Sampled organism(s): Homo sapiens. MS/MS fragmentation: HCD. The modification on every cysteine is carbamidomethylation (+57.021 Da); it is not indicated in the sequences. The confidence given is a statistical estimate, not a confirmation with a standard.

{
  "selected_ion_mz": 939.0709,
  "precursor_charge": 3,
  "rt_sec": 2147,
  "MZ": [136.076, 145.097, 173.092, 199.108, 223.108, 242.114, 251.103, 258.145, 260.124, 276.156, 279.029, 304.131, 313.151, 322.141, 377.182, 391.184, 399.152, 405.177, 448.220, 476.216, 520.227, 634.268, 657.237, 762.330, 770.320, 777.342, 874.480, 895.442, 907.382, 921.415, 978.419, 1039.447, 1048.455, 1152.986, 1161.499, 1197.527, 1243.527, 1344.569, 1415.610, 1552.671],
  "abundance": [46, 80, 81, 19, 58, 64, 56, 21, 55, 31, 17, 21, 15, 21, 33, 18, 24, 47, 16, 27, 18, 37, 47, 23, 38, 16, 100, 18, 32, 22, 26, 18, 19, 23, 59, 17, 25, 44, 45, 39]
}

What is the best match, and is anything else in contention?
TASYAPEGDEEIHATGFNYQNEDEK [firm]

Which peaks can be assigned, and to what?
136.08 -> imm(Y) | 145.10 -> a2 | 173.09 -> b2 | 223.11 -> int SY-CO | 242.11 -> b3-H2O | 251.10 -> int SY | 258.15 -> y2-H2O | 260.12 -> b3 | 276.16 -> y2 | 304.13 -> int ASY-H2O | 322.14 -> int ASY | 377.18 -> int ATGF | 391.18 -> y3 | 399.15 -> int PEGD | 405.18 -> b4-H2O | 476.22 -> b5-H2O | 520.23 -> y4 | 634.27 -> y5 | 657.24 -> int PEGDEE | 762.33 -> y6 | 777.34 -> b8 | 907.38 -> y7-H2O | 1048.46 -> y18 2+ | 1152.99 -> y20-NH3 2+ | 1161.50 -> y20 2+ | 1243.53 -> y10 | 1344.57 -> y11 | 1415.61 -> y12 | 1552.67 -> y13

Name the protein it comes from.
Puromycin-sensitive aminopeptidase-like protein (NPEPPSL1, A6NEC2), residues 104 to 128; it is shared, with other genes numbering 1.

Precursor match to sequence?
Since the calculated m/z is 939.0704, the error works out to +0.6 ppm.

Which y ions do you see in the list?
y2, y3, y4, y5, y6, y10, y11, y12, y13, y18 and y20.